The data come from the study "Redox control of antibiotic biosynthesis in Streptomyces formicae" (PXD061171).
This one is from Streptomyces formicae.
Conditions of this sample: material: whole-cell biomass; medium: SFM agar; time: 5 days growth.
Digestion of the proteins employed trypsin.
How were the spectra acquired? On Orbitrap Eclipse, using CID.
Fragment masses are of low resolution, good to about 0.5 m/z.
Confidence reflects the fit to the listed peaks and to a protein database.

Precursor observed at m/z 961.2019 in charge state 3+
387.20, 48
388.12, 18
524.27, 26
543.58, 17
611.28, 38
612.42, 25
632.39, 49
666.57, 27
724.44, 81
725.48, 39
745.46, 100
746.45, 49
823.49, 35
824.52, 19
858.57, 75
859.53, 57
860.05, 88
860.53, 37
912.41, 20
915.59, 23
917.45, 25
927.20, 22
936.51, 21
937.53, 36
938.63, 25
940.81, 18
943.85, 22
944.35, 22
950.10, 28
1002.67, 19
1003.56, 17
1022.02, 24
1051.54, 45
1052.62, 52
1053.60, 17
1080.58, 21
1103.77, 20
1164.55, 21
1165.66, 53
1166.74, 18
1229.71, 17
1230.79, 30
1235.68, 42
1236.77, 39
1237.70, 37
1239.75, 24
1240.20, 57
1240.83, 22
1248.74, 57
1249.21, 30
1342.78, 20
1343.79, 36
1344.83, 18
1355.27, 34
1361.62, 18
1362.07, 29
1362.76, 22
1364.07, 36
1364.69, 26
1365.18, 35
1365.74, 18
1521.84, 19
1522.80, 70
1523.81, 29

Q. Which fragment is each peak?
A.
387.20,y3 +PDR
524.27,y4 +H
611.28,y5 +S
724.44,y6 +L
823.49,y7 +V
936.51,y8 +L
1051.54,y9 +D
1164.55,y10 +I
1235.68,y11 +A
1521.84,y14 +GTQ
940.81,y18++
632.39,b3 +[+304.2071]-DIV
745.46,b4 +I
858.57,b5 +L
915.59,b6 +G
1002.67,b7 +S
1103.77,b8 +T
1229.71,b10-H2O
1342.78,b11-H2O
388.12,y3 iso1
725.48,y6 iso1
746.45,b4 iso1
824.52,y7 iso1
1236.77,y11 iso1

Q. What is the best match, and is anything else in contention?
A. [+304.2071]-DIVILGSTGSIGTQAIDLVLSHPDR
Estimated probability: 99%
Next best: none